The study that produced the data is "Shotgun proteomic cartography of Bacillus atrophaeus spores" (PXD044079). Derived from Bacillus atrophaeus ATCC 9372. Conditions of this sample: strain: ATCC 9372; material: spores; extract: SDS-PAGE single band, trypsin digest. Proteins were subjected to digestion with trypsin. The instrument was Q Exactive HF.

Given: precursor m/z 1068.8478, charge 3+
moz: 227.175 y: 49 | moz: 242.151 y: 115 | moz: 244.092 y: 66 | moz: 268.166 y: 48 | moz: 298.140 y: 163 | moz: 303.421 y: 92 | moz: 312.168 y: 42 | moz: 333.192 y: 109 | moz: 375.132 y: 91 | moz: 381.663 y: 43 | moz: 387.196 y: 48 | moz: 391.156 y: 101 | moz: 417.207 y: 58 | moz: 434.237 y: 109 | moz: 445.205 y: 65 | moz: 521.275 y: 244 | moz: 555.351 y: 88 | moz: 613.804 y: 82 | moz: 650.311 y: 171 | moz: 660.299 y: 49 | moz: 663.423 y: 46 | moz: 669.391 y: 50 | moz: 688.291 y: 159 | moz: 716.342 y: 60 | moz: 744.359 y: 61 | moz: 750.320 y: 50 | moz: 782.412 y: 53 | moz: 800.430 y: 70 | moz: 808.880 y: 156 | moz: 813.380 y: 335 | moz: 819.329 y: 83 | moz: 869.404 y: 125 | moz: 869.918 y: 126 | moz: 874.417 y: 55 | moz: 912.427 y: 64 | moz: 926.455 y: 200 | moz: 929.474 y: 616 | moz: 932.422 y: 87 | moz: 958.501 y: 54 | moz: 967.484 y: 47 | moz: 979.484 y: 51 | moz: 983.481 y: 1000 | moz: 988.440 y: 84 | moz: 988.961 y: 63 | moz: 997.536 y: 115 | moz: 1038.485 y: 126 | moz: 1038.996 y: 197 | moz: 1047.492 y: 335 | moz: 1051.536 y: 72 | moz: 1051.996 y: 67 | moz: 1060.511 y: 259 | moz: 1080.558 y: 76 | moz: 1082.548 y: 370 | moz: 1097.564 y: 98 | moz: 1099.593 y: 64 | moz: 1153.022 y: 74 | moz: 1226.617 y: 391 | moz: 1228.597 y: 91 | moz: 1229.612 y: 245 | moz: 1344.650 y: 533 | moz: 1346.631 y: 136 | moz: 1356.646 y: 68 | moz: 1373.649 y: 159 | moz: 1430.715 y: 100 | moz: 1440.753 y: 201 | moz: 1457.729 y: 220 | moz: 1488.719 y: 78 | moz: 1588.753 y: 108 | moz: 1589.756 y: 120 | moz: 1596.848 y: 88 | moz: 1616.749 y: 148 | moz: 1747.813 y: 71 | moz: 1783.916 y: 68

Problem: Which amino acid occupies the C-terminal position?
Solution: Lysine, K.

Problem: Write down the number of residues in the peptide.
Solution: Residue count: 28.

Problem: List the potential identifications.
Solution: KALLENMEPAEFGGEMIDFVGLYESTWK
Chance of being right: 99%
Other candidates: none

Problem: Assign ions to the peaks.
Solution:
* 227.175 = internal LL
* 244.092 = internal EN
* 298.140 = internal EPA
* 333.192 = y2
* 375.132 = internal ENM
* 417.207 = y3-NH3
* 434.237 = y3
* 445.205 = internal PAEF
* 521.275 = y4
* 555.351 = b5
* 613.804 = b11++
* 650.311 = y5
* 669.391 = b6
* 744.359 = b14++
* 782.412 = b7-H2O
* 800.430 = b7
* 808.880 = b15++
* 813.380 = y6
* 874.417 = b16++
* 926.455 = y7
* 929.474 = b8
* 983.481 = y8
* 1080.558 = b10-NH3
* 1082.548 = y9
* 1097.564 = b10
* 1226.617 = b11
* 1229.612 = y10
* 1344.650 = y11
* 1356.646 = b12-NH3
* 1430.715 = b13
* 1457.729 = y12
* 1588.753 = y13
* 1589.756 = y13 M+1
* 1616.749 = b15
* 1747.813 = b16